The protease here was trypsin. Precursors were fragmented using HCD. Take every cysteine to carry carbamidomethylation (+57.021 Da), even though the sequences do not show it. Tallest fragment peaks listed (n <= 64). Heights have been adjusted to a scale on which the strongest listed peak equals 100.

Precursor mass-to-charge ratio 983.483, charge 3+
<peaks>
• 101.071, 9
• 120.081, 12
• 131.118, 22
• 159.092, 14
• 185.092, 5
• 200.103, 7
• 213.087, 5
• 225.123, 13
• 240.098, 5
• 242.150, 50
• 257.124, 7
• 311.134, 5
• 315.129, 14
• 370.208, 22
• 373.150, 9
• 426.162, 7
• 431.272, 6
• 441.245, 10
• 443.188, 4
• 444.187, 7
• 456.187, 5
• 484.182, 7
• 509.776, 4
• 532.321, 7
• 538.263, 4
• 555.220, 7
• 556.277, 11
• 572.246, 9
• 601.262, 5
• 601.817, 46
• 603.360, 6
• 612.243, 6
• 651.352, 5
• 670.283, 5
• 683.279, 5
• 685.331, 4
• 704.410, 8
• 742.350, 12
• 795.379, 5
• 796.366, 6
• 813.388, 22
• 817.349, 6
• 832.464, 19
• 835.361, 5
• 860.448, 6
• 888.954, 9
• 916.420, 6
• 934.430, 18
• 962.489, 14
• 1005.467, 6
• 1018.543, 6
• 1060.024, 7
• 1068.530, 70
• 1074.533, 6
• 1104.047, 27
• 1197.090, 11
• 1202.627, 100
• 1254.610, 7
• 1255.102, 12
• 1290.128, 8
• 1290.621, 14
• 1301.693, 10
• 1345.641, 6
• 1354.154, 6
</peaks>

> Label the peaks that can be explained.
101.071 imm Q, 120.081 imm F, 159.092 imm W, 185.092 internal PS, 200.103 internal QA, 213.087 internal PD, 225.123 b2-17, 242.150 b2, 257.124 internal QQ, 315.129 internal QAD, 370.208 b3, 373.150 internal ADW, 431.272 y4, 441.245 b4, 443.188 internal QQAD, 444.187 internal ADWA, 509.776 y10(2+), 532.321 y5, 538.263 b5-18, 556.277 b5, 601.262 internal PDFGPS, 601.817 y12(2+), 603.360 y6, 651.352 y13(2+), 704.410 y7, 742.350 b6, 795.379 b7-18, 796.366 b7-17, 813.388 b7, 832.464 y9, 860.448 y17(2+), 888.954 y18(2+), 962.489 y19(2+), 1018.543 y10, 1060.024 y21-17(2+), 1068.530 y21(2+), 1104.047 y22(2+), 1197.090 y23(2+), 1202.627 y12, 1254.610 y24(2+), 1255.102 y24(2+) isotope, 1290.128 y25(2+), 1290.621 y25(2+) isotope, 1301.693 y13, 1345.641 y26-17(2+), 1354.154 y26(2+)

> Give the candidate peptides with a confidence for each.
#1 LQQADWAPDFGPSSFVPSWGATATGARK (confidence 99%)

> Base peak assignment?
m/z 1202.627 is assigned as y12, that is, the last 12 residues (PSWGATATGARK), charge 1+.

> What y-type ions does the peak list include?
y4, y5, y6, y7, y9, y10, y12, y13, y17, y18, y19, y21, y22, y23, y24, y25 and y26.

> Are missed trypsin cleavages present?
1 missed, following R27.

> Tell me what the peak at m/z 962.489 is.
m/z: 962.489 | Ion: y19(2+) | Description: the last 19 residues (FGPSSFVPSWGATATGARK), charge 2+